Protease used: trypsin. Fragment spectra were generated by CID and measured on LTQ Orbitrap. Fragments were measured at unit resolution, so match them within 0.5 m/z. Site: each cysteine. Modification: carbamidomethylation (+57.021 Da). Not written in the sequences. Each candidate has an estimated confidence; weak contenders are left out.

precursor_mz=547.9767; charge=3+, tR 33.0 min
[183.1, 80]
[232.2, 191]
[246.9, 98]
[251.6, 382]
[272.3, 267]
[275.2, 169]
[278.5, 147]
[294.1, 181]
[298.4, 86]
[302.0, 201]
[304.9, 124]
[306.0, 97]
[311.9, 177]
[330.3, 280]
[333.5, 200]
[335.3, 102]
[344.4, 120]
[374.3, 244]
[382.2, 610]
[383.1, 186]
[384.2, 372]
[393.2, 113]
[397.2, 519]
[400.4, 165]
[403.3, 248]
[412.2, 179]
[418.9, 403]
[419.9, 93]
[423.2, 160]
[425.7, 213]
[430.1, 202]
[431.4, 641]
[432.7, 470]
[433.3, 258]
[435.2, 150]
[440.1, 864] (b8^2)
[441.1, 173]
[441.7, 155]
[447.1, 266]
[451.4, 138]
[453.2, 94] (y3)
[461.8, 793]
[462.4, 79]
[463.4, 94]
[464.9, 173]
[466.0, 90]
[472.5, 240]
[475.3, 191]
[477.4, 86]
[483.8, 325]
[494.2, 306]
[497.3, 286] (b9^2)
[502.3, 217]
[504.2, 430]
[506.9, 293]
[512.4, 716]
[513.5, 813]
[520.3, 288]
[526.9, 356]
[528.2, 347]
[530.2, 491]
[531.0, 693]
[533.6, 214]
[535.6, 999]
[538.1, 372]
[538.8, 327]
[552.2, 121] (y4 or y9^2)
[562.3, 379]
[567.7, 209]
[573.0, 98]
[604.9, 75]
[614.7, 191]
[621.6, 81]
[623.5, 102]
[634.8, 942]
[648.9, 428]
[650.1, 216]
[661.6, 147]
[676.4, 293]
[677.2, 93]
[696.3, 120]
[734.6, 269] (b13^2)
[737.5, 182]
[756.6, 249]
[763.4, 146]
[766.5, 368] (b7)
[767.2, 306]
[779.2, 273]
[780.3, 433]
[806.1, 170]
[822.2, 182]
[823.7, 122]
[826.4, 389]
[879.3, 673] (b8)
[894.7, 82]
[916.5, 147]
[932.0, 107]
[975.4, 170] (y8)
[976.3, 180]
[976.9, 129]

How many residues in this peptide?
14 residues.

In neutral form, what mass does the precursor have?
The value is 1640.908 Da, the product of (m/z − 1.00728) and 3.

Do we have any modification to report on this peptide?
No modifications to list.

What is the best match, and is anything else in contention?
IAKPEQVINPVFMR - 95%